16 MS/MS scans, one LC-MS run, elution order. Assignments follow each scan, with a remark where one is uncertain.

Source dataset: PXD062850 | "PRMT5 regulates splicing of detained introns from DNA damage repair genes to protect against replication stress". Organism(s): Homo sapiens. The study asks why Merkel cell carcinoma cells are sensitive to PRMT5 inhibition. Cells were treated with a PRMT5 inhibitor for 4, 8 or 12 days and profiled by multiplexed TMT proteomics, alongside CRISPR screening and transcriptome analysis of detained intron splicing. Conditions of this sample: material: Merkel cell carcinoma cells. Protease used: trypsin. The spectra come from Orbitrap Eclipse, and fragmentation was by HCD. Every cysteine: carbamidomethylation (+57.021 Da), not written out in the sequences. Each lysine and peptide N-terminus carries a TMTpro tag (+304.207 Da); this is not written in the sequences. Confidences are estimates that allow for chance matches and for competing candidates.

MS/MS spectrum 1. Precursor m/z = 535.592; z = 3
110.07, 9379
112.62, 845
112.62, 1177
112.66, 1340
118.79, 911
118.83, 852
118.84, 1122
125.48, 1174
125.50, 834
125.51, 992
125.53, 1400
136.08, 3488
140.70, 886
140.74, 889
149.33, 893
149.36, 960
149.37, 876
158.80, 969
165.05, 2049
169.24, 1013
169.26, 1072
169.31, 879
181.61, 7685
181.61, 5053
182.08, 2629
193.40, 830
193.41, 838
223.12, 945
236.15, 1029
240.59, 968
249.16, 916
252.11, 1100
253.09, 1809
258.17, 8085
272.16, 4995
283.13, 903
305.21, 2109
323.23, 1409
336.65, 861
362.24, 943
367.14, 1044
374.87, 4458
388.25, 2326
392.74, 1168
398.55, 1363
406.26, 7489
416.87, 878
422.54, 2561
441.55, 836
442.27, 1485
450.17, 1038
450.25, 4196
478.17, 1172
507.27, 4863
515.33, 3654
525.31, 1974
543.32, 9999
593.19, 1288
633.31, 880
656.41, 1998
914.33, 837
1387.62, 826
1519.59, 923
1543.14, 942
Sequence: THIQDNHDGTY
Chance of being right: 99%
Marked peaks: immonium H at 110.07 | immonium Y at 136.08 | y_1 at 182.08 | int(NH) at 252.11 | int(HD) at 253.09 | b_2²⁺ at 272.16 | y_2 at 283.13 | cleaved tag at 305.21 | int(DNH) at 367.14 | b_4²⁺ at 392.74 | b_1 at 406.26 | b_5²⁺ at 450.25 | b_6²⁺ at 507.27 | a_2 at 515.33 | b_2-H2O at 525.31 | b_2 at 543.32 | b_8²⁺ at 633.31 | b_3 at 656.41

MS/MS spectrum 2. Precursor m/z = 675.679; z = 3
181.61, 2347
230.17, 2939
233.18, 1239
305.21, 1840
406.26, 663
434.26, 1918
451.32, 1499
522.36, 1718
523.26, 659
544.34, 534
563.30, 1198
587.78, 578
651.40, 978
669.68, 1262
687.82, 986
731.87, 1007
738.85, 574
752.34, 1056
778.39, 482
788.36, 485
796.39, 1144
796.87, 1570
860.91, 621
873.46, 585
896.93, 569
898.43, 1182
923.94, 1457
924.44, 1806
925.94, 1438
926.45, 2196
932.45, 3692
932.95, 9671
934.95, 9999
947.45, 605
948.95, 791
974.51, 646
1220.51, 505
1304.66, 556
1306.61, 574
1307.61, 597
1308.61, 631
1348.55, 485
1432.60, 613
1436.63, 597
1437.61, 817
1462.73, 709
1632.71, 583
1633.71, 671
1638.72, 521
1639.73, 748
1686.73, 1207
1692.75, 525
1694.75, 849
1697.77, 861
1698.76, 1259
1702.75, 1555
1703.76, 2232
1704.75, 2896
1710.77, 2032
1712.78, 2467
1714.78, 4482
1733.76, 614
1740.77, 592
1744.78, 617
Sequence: EEASGSSVTAEEAK, carrying a sodium ion in place of a proton (+21.982 Da) at an undetermined site
Chance of being right: 90%
Marked peaks: cleaved tag at 305.21 | a_1 at 406.26 | b_1 at 434.26 | y_1 at 451.32 | y_2 at 522.36 | b_2 at 563.30 | y_3 at 651.40 | precursor-H2O³⁺ at 669.68 | y_12²⁺ at 731.87 | b_5 at 778.39 | y_13²⁺ at 796.39 | y_5 at 873.46 | y_6 at 974.51 | y_10 at 1304.66 | y_12 at 1462.73

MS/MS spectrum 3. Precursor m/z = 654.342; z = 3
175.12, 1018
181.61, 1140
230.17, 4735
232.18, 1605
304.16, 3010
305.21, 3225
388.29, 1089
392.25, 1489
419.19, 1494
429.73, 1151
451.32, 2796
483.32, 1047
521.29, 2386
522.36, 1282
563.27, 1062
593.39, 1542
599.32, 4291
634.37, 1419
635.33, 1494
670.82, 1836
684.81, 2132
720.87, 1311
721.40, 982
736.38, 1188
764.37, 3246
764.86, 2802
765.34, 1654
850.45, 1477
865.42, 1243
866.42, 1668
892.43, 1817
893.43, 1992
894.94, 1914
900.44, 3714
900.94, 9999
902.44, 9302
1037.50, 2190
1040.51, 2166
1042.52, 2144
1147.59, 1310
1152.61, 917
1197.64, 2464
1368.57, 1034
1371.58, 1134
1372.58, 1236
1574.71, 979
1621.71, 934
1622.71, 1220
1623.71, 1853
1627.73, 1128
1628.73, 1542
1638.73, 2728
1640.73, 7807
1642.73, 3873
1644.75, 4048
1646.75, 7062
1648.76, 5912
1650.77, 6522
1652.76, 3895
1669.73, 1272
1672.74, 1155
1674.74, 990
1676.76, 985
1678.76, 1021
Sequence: SENEPIENEAAK, carrying a sodium ion in place of a proton (+21.982 Da) at an undetermined site
Chance of being right: 90%
Marked peaks: cleaved tag at 305.21 | b_1 at 392.25 | y_5²⁺ at 429.73 | y_1 at 451.32 | b_2 at 521.29 | y_2 at 522.36 | y_3 at 593.39 | y_8²⁺ at 599.32 | b_3 at 635.33 | y_10²⁺ at 720.87 | a_4 at 736.38 | b_4 at 764.37 | y_8 at 1197.64

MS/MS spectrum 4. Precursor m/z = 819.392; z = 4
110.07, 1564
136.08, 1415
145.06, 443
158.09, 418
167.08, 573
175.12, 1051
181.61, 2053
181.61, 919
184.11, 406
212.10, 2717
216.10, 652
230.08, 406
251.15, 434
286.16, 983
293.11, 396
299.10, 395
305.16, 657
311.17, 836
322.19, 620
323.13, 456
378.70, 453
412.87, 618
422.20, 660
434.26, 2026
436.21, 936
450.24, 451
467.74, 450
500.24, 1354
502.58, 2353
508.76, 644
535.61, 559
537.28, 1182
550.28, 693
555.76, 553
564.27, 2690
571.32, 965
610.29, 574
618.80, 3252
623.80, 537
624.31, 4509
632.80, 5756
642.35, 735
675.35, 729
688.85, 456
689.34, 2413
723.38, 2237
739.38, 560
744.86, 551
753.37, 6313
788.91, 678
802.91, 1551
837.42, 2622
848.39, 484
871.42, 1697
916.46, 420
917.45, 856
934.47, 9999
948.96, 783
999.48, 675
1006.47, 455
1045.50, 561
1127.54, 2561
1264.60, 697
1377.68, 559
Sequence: EHANDQQHIQVYEN(+0.98)GGSQPNVSSQFR
Chance of being right: 90%
Marked peaks: immonium H at 110.07 | immonium Y at 136.08 | int(GS) at 145.06 | y_1-NH3 at 158.09 | y_1 at 175.12 | int(PN-CO) at 184.11 | int(PN) at 212.10 | int(SQ) at 216.10 | int(ND) at 230.08 | int(HI) at 251.15 | b_2²⁺ at 286.16 | int(YE) at 293.11 | y_2-NH3 at 305.16 | int(PNV) at 311.17 | y_2 at 322.19 | b_4²⁺ at 378.70 | b_8³⁺ at 422.20 | b_1 at 434.26 | b_5²⁺ at 436.21 | y_3 at 450.24 | y_8²⁺ at 467.74 | b_6²⁺ at 500.24 | b_10³⁺ at 502.58 | b_11³⁺ at 535.61 | y_4 at 537.28 | b_7-NH3²⁺ at 555.76 | b_7²⁺ at 564.27 | b_2 at 571.32 | b_8-H2O²⁺ at 623.80 | y_5 at 624.31 | b_8²⁺ at 632.80 | b_3 at 642.35 | b_9²⁺ at 689.34 | y_6 at 723.38 | b_4-NH3 at 739.38 | b_10-NH3²⁺ at 744.86 | b_10²⁺ at 753.37 | b_11²⁺ at 802.91 | y_7 at 837.42 | b_5 at 871.42 | y_8-H2O at 916.46 | y_8-NH3 at 917.45 | y_8 at 934.47 | b_13²⁺ at 948.96 | b_6 at 999.48 | b_14²⁺ at 1006.47 | y_9-NH3 at 1045.50 | b_7 at 1127.54 | b_8 at 1264.60 | b_9 at 1377.68

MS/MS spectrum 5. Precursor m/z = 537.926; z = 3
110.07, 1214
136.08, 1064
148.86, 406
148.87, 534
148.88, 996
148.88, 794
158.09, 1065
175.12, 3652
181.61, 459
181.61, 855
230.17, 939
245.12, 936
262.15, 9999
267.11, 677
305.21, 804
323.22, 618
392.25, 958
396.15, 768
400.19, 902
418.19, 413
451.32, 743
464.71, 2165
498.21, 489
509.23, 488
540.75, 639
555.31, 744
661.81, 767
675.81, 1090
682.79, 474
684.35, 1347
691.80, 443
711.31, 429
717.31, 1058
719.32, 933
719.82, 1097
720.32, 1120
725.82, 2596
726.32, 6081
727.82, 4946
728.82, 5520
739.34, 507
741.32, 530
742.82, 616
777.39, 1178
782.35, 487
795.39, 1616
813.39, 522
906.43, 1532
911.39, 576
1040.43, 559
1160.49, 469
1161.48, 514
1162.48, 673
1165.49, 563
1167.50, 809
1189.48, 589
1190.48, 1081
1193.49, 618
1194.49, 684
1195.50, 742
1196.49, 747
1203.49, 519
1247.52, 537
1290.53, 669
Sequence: SYEECIIESR and a sodium ion in place of a proton (+21.982 Da), position not fixed by the fragments
Chance of being right: 90%
Marked peaks: immonium Y at 136.08 | y_1-NH3 at 158.09 | y_1 at 175.12 | y_2-NH3 at 245.12 | y_2 at 262.15 | cleaved tag at 305.21 | b_1 at 392.25 | y_7²⁺ at 464.71 | b_2 at 555.31 | b_3 at 684.35 | y_6 at 777.39 | y_7-NH3 at 911.39 | y_8-NH3 at 1040.43 | y_9-NH3 at 1203.49

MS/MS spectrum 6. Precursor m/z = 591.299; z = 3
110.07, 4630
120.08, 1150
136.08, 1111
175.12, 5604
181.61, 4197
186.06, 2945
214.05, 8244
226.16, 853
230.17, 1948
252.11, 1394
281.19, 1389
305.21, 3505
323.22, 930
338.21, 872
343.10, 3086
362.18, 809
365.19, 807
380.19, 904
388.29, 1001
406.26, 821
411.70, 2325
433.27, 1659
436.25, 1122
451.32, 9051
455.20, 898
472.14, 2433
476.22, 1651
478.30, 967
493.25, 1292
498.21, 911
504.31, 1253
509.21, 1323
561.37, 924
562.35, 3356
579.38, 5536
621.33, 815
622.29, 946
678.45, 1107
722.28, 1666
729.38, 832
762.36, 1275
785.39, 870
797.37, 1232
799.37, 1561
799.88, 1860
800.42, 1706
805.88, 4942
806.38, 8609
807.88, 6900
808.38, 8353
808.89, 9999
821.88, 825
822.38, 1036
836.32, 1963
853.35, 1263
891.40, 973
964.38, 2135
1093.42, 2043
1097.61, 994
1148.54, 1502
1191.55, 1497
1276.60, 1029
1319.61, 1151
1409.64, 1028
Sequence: MQGSLEAHVNGFR + a sodium ion in place of a proton (+21.982 Da) (site open)
Chance of being right: 75%
Marked peaks: immonium H at 110.07 | immonium F at 120.08 | y_1 at 175.12 | cleaved tag at 305.21 | y_3-NH3 at 362.18 | y_6²⁺ at 365.19 | b_1 at 436.25 | y_8²⁺ at 476.22 | y_4 at 493.25 | b_3 at 621.33 | y_6 at 729.38 | y_7 at 800.42 | y_11-NH3 at 1191.55 | y_12-NH3 at 1319.61

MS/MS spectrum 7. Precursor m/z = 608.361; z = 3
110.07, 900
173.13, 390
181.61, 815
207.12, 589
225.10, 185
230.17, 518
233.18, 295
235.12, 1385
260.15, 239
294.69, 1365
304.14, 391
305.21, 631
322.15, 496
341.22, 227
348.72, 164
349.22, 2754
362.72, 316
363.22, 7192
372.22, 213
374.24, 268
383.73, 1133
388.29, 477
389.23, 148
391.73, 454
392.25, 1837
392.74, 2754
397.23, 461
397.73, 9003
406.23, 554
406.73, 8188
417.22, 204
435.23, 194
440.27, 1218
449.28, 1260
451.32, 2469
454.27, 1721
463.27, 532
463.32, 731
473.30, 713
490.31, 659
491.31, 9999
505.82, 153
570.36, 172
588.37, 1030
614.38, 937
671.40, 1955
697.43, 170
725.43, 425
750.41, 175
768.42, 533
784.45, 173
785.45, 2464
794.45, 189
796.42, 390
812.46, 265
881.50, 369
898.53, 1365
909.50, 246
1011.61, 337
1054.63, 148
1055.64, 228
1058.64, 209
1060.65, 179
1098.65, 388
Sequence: SVPHSIINGYK
Chance of being right: 99%
Marked peaks: immonium H at 110.07 | int(PH-CO) at 207.12 | int(HS) at 225.10 | int(PH) at 235.12 | int(PHS-H2O) at 304.14 | cleaved tag at 305.21 | int(PHS) at 322.15 | b_4²⁺ at 363.22 | b_1 at 392.25 | b_5-H2O²⁺ at 397.73 | b_5²⁺ at 406.73 | int(PHSI) at 435.23 | y_1 at 451.32 | b_6-H2O²⁺ at 454.27 | b_6²⁺ at 463.27 | a_2 at 463.32 | b_2-H2O at 473.30 | b_2 at 491.31 | b_3-H2O at 570.36 | b_3 at 588.37 | y_2 at 614.38 | y_3 at 671.40 | a_4 at 697.43 | b_4 at 725.43 | y_4-NH3 at 768.42 | y_4 at 785.45 | b_5-H2O at 794.45 | b_5 at 812.46 | y_5-NH3 at 881.50 | y_5 at 898.53 | y_6 at 1011.61 | y_7 at 1098.65

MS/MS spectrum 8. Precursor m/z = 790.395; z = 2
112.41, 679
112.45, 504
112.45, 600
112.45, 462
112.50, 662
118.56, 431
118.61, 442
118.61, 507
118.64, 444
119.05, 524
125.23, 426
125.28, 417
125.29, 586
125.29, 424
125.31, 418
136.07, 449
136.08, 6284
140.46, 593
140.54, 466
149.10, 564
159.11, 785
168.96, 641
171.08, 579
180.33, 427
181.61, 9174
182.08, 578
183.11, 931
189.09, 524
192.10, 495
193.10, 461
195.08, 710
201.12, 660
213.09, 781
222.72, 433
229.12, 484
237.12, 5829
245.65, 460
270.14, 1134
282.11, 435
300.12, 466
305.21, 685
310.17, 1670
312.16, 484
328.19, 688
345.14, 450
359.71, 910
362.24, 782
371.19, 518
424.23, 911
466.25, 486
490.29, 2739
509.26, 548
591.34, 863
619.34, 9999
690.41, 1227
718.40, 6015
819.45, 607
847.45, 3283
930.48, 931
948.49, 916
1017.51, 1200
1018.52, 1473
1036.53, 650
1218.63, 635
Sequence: GQEVETSVTYY
Chance of being right: 99%
Marked peaks: immonium Y at 136.08 | int(TS-H2O) at 171.08 | y_1 at 182.08 | int(VT-H2O) at 183.11 | int(TS) at 189.09 | int(VT) at 201.12 | int(EV) at 229.12 | cleaved tag at 305.21 | y_2 at 345.14 | b_1 at 362.24 | b_2 at 490.29 | a_3 at 591.34 | b_3 at 619.34 | a_4 at 690.41 | b_4 at 718.40 | a_5 at 819.45 | b_5 at 847.45 | b_6-H2O at 930.48 | b_6 at 948.49 | b_7-H2O at 1017.51 | b_7-H2O M+1 at 1018.52

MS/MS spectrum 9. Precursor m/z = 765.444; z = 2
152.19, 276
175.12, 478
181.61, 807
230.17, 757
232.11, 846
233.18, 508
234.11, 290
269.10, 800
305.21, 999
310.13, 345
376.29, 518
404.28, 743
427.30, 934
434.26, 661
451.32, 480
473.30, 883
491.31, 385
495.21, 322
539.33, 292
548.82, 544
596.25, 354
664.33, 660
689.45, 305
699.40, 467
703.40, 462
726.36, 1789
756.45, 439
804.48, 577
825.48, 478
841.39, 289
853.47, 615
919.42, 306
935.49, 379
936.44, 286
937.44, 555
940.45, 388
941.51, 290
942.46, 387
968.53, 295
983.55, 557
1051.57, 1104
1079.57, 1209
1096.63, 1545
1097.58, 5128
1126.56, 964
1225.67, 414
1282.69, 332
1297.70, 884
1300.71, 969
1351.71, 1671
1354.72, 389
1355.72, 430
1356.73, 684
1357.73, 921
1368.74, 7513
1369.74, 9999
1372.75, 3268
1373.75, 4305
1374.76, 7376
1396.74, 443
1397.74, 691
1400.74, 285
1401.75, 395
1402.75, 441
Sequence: ELGLNPEK with a sodium ion in place of a proton (+21.982 Da) (unlocalised)
Chance of being right: 30%
Marked peaks: cleaved tag at 305.21 | b_1 at 434.26 | y_1 at 451.32 | y_7²⁺ at 548.82 | y_3 at 699.40 | y_6 at 983.55 | a_7 at 1051.57 | b_7 at 1079.57 | y_7 at 1096.63

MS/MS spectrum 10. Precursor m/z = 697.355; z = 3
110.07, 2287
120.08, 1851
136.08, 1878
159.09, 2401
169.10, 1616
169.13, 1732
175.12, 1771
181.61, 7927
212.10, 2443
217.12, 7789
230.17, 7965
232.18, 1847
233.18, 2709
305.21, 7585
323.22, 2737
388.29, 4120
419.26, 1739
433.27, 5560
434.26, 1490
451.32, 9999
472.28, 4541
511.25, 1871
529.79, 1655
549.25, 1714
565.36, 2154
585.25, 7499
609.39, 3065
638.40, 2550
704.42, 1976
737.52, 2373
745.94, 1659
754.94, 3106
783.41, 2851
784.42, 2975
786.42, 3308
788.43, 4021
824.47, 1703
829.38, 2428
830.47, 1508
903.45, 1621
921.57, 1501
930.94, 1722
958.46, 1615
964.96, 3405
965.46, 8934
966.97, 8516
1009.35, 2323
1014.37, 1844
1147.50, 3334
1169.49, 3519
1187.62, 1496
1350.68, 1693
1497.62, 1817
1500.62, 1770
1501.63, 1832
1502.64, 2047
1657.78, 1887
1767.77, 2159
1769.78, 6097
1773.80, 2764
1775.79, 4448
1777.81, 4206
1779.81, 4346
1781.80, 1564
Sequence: QCFYEDIAQGTK plus a sodium ion in place of a proton (+21.982 Da), site not determined
Chance of being right: 90%
Marked peaks: immonium F at 120.08 | immonium Y at 136.08 | cleaved tag at 305.21 | b_1 at 433.27 | y_1 at 451.32 | y_7²⁺ at 529.79 | y_3 at 609.39 | y_6 at 921.57 | b_6 at 1169.49 | y_8 at 1187.62 | y_9 at 1350.68 | y_11 at 1657.78

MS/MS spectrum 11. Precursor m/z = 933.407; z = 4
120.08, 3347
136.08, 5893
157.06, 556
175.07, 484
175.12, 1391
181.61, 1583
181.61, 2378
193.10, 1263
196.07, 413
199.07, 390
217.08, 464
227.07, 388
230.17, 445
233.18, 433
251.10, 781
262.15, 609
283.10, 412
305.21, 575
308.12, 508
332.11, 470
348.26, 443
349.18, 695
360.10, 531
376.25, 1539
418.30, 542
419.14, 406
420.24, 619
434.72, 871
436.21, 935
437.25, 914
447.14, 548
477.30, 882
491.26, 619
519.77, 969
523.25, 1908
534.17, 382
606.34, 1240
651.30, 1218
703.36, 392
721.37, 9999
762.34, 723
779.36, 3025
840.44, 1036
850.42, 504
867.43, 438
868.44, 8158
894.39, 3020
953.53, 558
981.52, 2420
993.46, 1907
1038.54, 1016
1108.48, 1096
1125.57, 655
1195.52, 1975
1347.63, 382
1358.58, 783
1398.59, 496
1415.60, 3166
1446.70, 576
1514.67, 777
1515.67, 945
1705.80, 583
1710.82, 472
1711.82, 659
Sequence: ATEDFLGSSSGYSSEDDYVGYSDVDQQSSSSR via the M+1 peak
Chance of being right: 99%
Marked peaks: immonium F at 120.08 | immonium Y at 136.08 | int(SS-H2O) at 157.06 | int(SS) at 175.07 | y_1 at 175.12 | int(SE-H2O) at 199.07 | int(SE) at 217.08 | int(YS) at 251.10 | y_2 at 262.15 | cleaved tag at 305.21 | int(SGY) at 308.12 | int(SED) at 332.11 | a_1 at 348.26 | y_3 at 349.18 | int(EDD) at 360.10 | b_1 at 376.25 | int(SSED) at 419.14 | y_4 at 436.21 | int(SEDD) at 447.14 | b_2 at 477.30 | y_5 at 523.25 | b_3 at 606.34 | y_6 at 651.30 | b_4-H2O at 703.36 | b_4 at 721.37 | y_7-NH3 at 762.34 | y_7 at 779.36 | a_5 at 840.44 | b_5-H2O at 850.42 | b_5 at 868.44 | y_8 at 894.39 | a_6 at 953.53 | b_6 at 981.52 | y_9 at 993.46 | b_7 at 1038.54 | y_10 at 1108.48 | b_8 at 1125.57 | y_11 at 1195.52 | y_12 at 1358.58 | y_13 at 1415.60 | y_14 at 1514.67 | y_14 M+1 at 1515.67

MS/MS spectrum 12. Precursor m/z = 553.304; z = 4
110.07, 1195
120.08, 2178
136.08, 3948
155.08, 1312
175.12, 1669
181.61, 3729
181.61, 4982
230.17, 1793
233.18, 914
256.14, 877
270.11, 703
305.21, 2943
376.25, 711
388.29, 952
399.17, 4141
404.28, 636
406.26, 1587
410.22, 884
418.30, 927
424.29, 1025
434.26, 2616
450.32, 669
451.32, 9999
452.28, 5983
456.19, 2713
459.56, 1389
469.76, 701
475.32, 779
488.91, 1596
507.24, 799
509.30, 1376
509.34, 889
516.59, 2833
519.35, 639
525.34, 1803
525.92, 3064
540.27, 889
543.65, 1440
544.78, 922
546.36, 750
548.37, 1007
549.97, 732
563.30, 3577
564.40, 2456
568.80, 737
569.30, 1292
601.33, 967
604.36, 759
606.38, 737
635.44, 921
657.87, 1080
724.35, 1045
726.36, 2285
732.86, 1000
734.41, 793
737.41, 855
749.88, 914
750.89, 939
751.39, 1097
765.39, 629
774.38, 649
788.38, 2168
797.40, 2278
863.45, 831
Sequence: EEYAVLISEAQAIK with a calcium ion in place of two protons (+37.947 Da) (unlocalised)
Chance of being right: 90%
Marked peaks: immonium Y at 136.08 | cleaved tag at 305.21 | a_1 at 406.26 | b_1 at 434.26 | y_1 at 451.32 | y_7²⁺ at 544.78 | b_2 at 563.30 | y_2 at 564.40 | y_8²⁺ at 601.33 | y_3 at 635.44 | y_9²⁺ at 657.87 | b_3 at 726.36 | y_11-NH3²⁺ at 734.41 | b_4 at 797.40

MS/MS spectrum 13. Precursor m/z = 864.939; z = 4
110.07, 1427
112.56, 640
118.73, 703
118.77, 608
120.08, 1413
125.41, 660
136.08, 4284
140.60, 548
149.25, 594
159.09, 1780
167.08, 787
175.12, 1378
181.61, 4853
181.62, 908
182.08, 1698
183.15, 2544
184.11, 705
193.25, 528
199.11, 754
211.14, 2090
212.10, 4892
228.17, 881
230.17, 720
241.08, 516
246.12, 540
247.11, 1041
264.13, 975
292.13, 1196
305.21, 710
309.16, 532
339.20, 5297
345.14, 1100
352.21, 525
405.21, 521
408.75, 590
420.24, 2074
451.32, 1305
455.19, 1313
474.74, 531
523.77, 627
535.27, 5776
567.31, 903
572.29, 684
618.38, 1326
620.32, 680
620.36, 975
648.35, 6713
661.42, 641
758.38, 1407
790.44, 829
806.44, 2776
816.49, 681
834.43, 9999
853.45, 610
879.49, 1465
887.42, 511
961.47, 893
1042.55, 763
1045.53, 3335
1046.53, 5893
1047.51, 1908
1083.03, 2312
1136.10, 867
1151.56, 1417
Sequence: DVVFNYLHATAFQGTPLAQAVEGPSENVR plus a sodium ion in place of a proton (+21.982 Da), site not determined
Chance of being right: 40%
Marked peaks: immonium H at 110.07 | immonium F at 120.08 | immonium Y at 136.08 | y_1 at 175.12 | cleaved tag at 305.21 | b_1 at 420.24 | b_3 at 618.38 | y_7 at 758.38 | b_5 at 879.49 | y_18²⁺ at 961.47 | b_6 at 1042.55 | y_20²⁺ at 1047.51 | y_21²⁺ at 1083.03 | y_22²⁺ at 1151.56

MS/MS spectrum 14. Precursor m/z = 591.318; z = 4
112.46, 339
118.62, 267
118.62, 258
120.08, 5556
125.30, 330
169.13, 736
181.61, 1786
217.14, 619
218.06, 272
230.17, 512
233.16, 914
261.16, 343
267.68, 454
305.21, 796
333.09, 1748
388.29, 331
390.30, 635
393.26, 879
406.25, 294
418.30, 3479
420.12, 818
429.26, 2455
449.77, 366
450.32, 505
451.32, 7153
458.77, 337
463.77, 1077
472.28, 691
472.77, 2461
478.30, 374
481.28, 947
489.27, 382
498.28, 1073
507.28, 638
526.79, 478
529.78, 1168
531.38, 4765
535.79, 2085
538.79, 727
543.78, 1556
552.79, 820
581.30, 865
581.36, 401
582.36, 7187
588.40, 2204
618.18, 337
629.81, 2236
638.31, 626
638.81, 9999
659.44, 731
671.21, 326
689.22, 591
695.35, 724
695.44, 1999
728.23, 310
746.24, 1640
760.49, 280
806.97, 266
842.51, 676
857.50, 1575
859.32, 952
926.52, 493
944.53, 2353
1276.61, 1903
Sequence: IIGATD(-18.01)SCGDLMFLMK
Chance of being right: 70%
Close rivals: IIGAT(-18.01)DSCGDLMFLMK (10%); IIGATDS(-18.01)CGDLMFLMK (5%)
Marked peaks for the first candidate: immonium F at 120.08 | int(CG) at 218.06 | int(FL-CO) at 233.16 | int(FL) at 261.16 | cleaved tag at 305.21 | int(CGD) at 333.09 | a_1 at 390.30 | b_1 at 418.30 | int(SCGD) at 420.12 | y_1 at 451.32 | b_2 at 531.38 | y_2 at 582.36 | b_3 at 588.40 | b_4 at 659.44 | y_3 at 695.44 | b_5 at 760.49 | y_4 at 842.51 | b_6 at 857.50 | b_7-H2O at 926.52 | b_7 at 944.53 | b_10 at 1276.61

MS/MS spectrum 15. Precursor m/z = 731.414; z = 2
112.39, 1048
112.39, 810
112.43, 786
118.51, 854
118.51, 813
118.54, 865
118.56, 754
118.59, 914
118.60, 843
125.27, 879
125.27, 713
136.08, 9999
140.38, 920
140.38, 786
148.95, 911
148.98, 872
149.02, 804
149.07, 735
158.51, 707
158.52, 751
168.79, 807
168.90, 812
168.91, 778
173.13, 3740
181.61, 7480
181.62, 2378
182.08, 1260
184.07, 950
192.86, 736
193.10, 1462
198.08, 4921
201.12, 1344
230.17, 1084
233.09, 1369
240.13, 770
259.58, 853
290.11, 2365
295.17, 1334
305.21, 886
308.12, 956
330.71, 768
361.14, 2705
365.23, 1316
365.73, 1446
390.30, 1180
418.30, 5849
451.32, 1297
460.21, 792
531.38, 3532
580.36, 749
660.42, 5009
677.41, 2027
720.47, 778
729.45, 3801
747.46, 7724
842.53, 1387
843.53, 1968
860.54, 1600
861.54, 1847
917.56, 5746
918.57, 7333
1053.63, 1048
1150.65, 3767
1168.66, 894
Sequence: LLESLGYSLY
Chance of being right: 99%
Marked peaks: immonium Y at 136.08 | y_1 at 182.08 | int(GYS-H2O) at 290.11 | y_2 at 295.17 | cleaved tag at 305.21 | int(GYS) at 308.12 | a_1 at 390.30 | b_1 at 418.30 | b_2 at 531.38 | b_3 at 660.42 | b_4-H2O at 729.45 | b_4 at 747.46 | b_5-H2O at 842.53 | b_5 at 860.54 | b_6 at 917.56

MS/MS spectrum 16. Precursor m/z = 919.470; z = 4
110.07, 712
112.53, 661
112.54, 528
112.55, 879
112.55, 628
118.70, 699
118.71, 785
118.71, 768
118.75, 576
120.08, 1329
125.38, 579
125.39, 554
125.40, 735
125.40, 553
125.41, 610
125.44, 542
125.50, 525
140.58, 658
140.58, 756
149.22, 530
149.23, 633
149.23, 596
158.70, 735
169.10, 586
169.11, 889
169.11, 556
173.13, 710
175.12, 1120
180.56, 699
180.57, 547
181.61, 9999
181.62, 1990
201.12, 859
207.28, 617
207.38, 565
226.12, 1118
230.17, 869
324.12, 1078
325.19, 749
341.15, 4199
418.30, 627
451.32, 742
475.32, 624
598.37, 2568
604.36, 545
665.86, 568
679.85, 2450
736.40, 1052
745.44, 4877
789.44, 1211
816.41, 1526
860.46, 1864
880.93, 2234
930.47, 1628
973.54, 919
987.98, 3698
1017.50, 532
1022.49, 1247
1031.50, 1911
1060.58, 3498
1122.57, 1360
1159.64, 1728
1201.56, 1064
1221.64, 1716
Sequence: LGEGQFGEVHLCEVDSPQDLVSLDFPLNVR via the M+1 peak
Chance of being right: 99%
Marked peaks: immonium H at 110.07 | immonium F at 120.08 | int(SL-CO) at 173.13 | y_1 at 175.12 | int(SL) at 201.12 | int(PQ) at 226.12 | int(PLN) at 325.19 | int(PQD) at 341.15 | b_1 at 418.30 | b_2 at 475.32 | y_5 at 598.37 | b_3 at 604.36 | b_10²⁺ at 679.85 | b_11²⁺ at 736.40 | y_6 at 745.44 | b_5 at 789.44 | b_12²⁺ at 816.41 | y_7 at 860.46 | b_13²⁺ at 880.93 | b_14²⁺ at 930.47 | y_8 at 973.54 | b_15²⁺ at 987.98 | b_16-H2O²⁺ at 1022.49 | b_16²⁺ at 1031.50 | y_9 at 1060.58 | b_8 at 1122.57 | y_10 at 1159.64 | b_19²⁺ at 1201.56 | b_9 at 1221.64